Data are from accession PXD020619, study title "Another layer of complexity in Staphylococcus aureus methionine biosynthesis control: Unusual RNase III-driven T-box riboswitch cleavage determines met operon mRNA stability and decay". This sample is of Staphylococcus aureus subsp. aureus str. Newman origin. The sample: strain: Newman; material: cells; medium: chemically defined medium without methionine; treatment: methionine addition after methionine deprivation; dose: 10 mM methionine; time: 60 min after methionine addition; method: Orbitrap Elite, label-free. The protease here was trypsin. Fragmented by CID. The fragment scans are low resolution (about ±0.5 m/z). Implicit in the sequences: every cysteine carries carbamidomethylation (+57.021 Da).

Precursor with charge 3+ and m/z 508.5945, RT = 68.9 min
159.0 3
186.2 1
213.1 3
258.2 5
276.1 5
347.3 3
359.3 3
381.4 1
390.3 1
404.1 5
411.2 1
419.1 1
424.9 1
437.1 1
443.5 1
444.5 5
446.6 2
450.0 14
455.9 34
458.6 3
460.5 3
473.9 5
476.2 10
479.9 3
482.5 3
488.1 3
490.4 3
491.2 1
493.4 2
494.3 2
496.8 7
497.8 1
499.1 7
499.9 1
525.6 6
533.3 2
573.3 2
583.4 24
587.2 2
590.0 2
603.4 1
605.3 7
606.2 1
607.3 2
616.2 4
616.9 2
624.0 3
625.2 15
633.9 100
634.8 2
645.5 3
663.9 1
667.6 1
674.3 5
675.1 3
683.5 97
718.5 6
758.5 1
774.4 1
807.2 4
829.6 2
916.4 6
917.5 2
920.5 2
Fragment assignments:
- y8 2+, 482.5
- y10 2+, 583.4
- y11 2+, 633.9
- y12 2+, 683.5
- y12 3+, 455.9
- b2, 159.0
- b3, 258.2
- b4, 359.3
- y12-H2O 3+, 450.0
- y11-H2O 2+ or y11-NH3 2+, 625.2
Interpretation: SAVTDSDGIIKFDR (fairly confident, 90%)
PTMs: none
Calculated mass: 1522.7627 Da
Mass error: -0.7 ppm
Matched intensity: 65%
Observed mass: 1522.762 Da